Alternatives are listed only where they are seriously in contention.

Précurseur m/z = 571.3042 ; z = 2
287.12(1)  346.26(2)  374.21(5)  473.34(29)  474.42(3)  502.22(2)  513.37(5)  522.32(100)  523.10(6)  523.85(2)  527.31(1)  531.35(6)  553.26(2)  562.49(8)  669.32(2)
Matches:
1. [+229.1629]-GSGGT[+79.9663]PK[+229.1629] (prob. 0.90)
2. [+229.1629]-GS[+79.9663]GGTPK[+229.1629] (prob. 0.05)
The fragments leave the site open.
Formula: C40[13C]8H83N10[15N]2O17P
Calculated mass: 1140.5946 Da
Mass error: -0.6 ppm
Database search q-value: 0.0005
Protein match: Cap-specific mRNA (nucleoside-2'-O-)-methyltransferase 1 (Cmtr1, Q9DBC3)
Organism: Mus musculus
Peak assignments for the leading candidate: 473.34 y2 | 374.21 b2 | 669.32 b5 | 522.32 precursor-98^2+ | 562.49 precursor-18^2+ | 474.42 y2 isotope

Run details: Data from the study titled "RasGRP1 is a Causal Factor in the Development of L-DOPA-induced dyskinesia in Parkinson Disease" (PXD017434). The sample analysed here came from Mus musculus. Sample details: material: striatum; treatment: L-DOPA; extract: phosphopeptide enrichment (Fe-NTA). Digestion was done with trypsin. Peptides were fragmented with CID and the spectra were recorded on Orbitrap Fusion. Fragments were measured at unit resolution, so match them within 0.5 m/z.